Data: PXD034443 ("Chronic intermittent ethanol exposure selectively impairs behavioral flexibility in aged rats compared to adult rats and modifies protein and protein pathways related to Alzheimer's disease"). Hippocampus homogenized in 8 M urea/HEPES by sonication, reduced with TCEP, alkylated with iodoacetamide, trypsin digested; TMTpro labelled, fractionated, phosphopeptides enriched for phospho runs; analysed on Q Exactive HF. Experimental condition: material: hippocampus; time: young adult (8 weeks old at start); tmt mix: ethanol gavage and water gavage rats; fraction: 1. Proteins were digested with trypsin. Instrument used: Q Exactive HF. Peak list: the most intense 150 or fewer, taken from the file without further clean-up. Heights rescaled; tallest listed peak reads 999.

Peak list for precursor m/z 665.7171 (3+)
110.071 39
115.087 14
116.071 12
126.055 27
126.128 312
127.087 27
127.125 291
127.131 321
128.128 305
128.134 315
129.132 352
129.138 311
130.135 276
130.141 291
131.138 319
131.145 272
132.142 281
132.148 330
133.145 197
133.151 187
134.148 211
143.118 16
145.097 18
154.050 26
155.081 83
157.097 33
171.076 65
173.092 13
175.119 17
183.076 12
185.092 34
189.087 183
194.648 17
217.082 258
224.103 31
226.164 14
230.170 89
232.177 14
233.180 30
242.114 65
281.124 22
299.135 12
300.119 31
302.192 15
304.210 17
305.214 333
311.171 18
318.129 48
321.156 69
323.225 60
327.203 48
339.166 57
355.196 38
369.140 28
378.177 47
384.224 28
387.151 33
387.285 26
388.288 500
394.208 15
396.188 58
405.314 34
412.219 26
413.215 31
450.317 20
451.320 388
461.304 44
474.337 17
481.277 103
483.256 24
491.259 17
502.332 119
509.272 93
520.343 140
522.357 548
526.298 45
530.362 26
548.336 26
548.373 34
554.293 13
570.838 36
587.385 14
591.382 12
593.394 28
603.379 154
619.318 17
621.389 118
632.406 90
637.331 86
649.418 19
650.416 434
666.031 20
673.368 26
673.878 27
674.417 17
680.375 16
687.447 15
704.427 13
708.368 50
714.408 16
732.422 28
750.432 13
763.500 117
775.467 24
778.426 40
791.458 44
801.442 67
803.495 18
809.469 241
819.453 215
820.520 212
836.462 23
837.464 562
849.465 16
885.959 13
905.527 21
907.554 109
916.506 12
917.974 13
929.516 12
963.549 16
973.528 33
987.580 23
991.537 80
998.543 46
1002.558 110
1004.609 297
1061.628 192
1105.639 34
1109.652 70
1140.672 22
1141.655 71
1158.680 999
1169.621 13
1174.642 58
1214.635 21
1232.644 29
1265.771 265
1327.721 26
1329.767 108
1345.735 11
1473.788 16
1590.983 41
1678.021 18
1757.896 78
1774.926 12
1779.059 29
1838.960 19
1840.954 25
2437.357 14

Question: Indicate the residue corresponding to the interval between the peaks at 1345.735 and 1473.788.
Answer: Gap 128.053: glutamine (Q), residue mass 128.059.

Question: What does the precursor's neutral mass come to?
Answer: Neutral mass = 3 × (m/z − 1.00728) = 1994.129 Da.

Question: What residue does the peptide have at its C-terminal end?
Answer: Lysine (K)

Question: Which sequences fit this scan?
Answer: SETSK(tmtpro)PGPSGLQAK(tmtpro) (99%)

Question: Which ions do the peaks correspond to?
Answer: 1158.68: y9, 837.46: b5, 522.36: y2, 650.42: y3, 451.32: y1, 129.13: tag reporter, 305.21: intact tag, 132.15: tag reporter, 127.13: tag reporter, 131.14: tag reporter, 128.13: tag reporter, 126.13: tag reporter, 129.14: tag reporter, 128.13: tag reporter, 1004.61: y7, 127.13: tag reporter, 130.14: tag reporter, 132.14: tag reporter, 130.14: tag reporter, 131.15: tag reporter, 217.08: b2, 809.47: a5, 819.45: b5-18, 820.52: y5, 134.15: tag reporter, 133.15: tag reporter, 1061.63: y8, 133.15: tag reporter, 189.09: a2, 603.38: internal TSK(tmtpro)-18, 520.34: internal SK(tmtpro), 502.33: internal SK(tmtpro)-18, 621.39: internal TSK(tmtpro), 763.50: y4, 907.55: y6, 509.27: internal PGPSGL, 632.41: y3-18, 155.08: internal PG, 991.54: b7, 1141.66: y9-17, 242.11: internal GPS, 396.19: internal PGPSG, 339.17: internal PGPS, 318.13: b3, 1590.98: y10, 355.20: internal PSGL, 570.84: y9-18(2+), 185.09: internal PS, 973.53: b7-18, 157.10: internal PS-28, 387.15: b4-18, 300.12: b3-18, 224.10: internal GPS-18, 1232.64: b10, 1779.06: y12, 127.09: internal PG-28, 530.36: internal K(tmtpro)P, 673.37: b11(2+), 1327.72: b11-18, 483.26: internal PSGLQ, 987.58: y7-17, 1140.67: y9-18, 1214.64: b10-18, 803.50: y5-17, 1678.02: y11, 674.42: internal SK(tmtpro)PG, 963.55: a7, 1473.79: b12, 587.39: internal K(tmtpro)PG, 226.16: y1(2+), 750.43: internal ETSK(tmtpro), 554.29: internal PSGLQA, 299.14: internal GPSG, 916.51: b6-18, 1345.74: b11

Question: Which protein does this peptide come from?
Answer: E3 ubiquitin-protein ligase TRIP12 (Trip12, F1LP64), residues 285 to 298.